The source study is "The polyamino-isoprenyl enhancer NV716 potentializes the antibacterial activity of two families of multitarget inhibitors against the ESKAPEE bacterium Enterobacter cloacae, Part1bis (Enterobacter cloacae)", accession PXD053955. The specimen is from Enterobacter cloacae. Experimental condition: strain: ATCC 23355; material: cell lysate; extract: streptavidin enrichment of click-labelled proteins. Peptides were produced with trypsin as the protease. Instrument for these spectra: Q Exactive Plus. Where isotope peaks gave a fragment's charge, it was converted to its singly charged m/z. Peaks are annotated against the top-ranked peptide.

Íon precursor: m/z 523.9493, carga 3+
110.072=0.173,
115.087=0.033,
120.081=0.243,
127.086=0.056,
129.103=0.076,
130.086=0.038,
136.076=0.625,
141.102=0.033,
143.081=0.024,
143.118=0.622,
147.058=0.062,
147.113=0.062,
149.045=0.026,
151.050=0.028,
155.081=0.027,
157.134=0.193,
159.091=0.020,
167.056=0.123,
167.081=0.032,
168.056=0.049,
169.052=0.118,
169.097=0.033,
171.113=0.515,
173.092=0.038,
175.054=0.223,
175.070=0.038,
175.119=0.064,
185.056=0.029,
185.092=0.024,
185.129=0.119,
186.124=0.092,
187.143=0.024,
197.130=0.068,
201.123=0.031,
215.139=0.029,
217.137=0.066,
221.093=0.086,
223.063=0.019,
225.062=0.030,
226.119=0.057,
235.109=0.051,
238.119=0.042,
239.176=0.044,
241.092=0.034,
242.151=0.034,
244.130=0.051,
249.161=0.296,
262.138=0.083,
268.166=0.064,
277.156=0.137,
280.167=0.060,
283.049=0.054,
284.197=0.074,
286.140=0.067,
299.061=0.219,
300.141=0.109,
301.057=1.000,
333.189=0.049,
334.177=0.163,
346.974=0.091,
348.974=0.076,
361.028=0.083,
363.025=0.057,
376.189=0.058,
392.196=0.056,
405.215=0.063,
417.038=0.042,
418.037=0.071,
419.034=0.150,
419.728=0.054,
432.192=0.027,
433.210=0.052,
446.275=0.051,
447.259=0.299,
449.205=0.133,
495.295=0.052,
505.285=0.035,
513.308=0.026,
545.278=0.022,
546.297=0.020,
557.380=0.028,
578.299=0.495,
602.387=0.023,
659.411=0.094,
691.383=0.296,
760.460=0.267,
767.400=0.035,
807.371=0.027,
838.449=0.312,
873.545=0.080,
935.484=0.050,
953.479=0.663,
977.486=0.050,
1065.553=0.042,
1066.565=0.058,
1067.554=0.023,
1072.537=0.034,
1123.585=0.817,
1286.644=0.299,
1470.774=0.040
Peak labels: 147.113 = y1 +K, 262.138 = y2 +D, 578.299 = y4 +MK[Carbamidomethyl], 691.383 = y5 +L, 838.449 = y6 +F, 419.728 = y6(2+), 953.479 = y7 +D, 1066.565 = y8 +I, 1286.644 = y10 +YG, 1470.774 = y12 +AL, 171.113 = b2 +VA, 284.197 = b3 +L, 447.259 = b4 +Y, 1123.585 = b10, 129.103 = y1-H2O, 130.086 = y1-NH3, 244.130 = y2-H2O, 143.118 = a2, 157.134 = internal-AL-CO, 185.129 = internal-AL, 221.093 = internal-YG, 249.161 = internal-LY-CO, 277.156 = internal-LY, 286.140 = internal-GID, 334.177 = internal-LYG, 376.189 = internal-IDF, 405.215 = internal-ALYG, 432.192 = internal-MK[Carbamidomethyl]D, 433.210 = internal-GIDF, 449.205 = internal-YGID, 545.278 = internal-LMK[Carbamidomethyl]D, 120.081 = immonium F, 136.076 = immonium Y
Leading candidate: VALYGIDFLMK[Carbamidomethyl]DK, probability 70%
Precursor neutral mass: 1568.826 Da